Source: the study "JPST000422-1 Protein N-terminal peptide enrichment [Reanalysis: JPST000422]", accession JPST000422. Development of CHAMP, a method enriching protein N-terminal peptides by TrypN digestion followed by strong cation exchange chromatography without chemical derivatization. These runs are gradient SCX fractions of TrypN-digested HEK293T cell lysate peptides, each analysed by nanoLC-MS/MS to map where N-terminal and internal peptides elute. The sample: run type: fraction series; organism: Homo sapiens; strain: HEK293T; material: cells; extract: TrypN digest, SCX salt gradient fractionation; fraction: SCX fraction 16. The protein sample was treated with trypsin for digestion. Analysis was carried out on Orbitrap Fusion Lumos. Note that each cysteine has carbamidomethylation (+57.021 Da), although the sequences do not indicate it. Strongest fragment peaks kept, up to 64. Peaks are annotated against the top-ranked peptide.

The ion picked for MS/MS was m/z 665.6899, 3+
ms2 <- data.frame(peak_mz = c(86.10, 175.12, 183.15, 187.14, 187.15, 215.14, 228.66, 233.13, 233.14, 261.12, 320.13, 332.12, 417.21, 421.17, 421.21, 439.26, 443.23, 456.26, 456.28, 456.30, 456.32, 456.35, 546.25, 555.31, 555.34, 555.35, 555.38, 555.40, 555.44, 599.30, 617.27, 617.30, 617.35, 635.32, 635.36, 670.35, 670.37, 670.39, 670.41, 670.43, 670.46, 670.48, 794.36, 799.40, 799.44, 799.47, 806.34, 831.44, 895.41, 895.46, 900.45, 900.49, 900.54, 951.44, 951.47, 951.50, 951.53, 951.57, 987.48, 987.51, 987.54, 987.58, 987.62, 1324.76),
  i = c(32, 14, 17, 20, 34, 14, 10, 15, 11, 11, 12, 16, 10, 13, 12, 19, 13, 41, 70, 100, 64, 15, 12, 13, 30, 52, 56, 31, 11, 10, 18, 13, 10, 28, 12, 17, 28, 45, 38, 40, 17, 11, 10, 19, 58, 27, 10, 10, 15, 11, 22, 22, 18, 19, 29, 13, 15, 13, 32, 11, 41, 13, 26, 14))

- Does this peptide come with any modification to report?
  Yes, this peptide has oxidation on M5.

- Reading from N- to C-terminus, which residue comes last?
  Arginine (R)

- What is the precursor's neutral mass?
  1994.048 Da, where the mass equals 3 times (m/z − 1.00728).

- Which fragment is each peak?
  - imm. L/I, 86.10
- y1, 175.12
- a2, 187.15
- b2, 215.14
- y4++, 228.66
- TM(ox)A internal, 320.13
- y4-NH3, 439.26
- y4, 456.30
- b5-H2O, 546.25
- y5, 555.35
- b6-H2O, 617.30
- b6, 635.32
- y6, 670.39
- y7, 799.44
- y15-H2O++, 831.44
- b8, 895.41
- y8, 900.49
- y9, 987.51

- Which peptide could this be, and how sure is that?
  TLTTM(ox)APYLSTEDVPLAR
P(correct): 0.99

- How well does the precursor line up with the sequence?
  A theoretical m/z of 665.6750 puts the error at +22.4 ppm.